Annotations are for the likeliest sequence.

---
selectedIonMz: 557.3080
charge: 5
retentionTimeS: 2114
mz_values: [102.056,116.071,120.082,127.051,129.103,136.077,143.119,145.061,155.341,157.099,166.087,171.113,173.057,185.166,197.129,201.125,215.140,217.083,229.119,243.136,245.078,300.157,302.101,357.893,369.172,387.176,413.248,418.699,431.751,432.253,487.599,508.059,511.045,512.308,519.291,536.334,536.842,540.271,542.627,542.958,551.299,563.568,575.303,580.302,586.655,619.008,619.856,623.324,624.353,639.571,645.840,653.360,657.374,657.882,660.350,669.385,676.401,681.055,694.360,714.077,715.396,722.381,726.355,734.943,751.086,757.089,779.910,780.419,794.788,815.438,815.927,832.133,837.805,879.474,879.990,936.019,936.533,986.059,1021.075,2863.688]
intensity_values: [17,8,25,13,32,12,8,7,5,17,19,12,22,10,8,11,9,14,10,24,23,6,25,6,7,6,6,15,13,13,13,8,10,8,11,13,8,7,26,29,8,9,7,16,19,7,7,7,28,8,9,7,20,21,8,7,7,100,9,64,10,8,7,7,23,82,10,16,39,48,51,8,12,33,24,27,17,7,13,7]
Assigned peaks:
432.253 → y3
519.291 → y4
536.334 → y9++
357.893 → y9+++
657.882 → y11++
715.396 → y12++
779.910 → y13++
815.438 → y14++
879.474 → y15++
586.655 → y15+++
936.019 → y16++
624.353 → y16+++
657.374 → y17+++
1021.075 → y18++
681.055 → y18+++
714.077 → y19+++
757.089 → y20+++
794.788 → y21+++
837.805 → y22+++
157.099 → b2
129.103 → a2
143.119 → internal VA-CO
145.061 → internal GD-CO
171.113 → internal VA
173.057 → internal GD
201.125 → internal LS
215.140 → internal EI-CO
217.083 → internal DE-CO
229.119 → internal EV
243.136 → internal EI
245.078 → internal DE
300.157 → internal EVA
302.101 → internal GDE
102.056 → immonium E
Peptide call: VGDEIEVAVIKAEDNEGRLILSKER
Assignment confidence: 99%
Matched intensity: 60%
Bonds covered: 16 of 24
Order not shown by the fragments: V1-G2, N15-E16, G17-L21, K23-R25

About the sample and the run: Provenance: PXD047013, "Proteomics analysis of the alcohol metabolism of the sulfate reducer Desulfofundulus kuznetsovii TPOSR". Sample origin: Desulfofundulus sp. TPOSR. Experimental condition: strain: TPOSR (DSM 110707); genome: GCF_011393055.1; material: cells; treatment: lactate (20 mM) as electron donor; time: mid-exponential phase. The proteins underwent trypsin digestion. The spectra come from Orbitrap Exploris 480, and fragmentation was by HCD.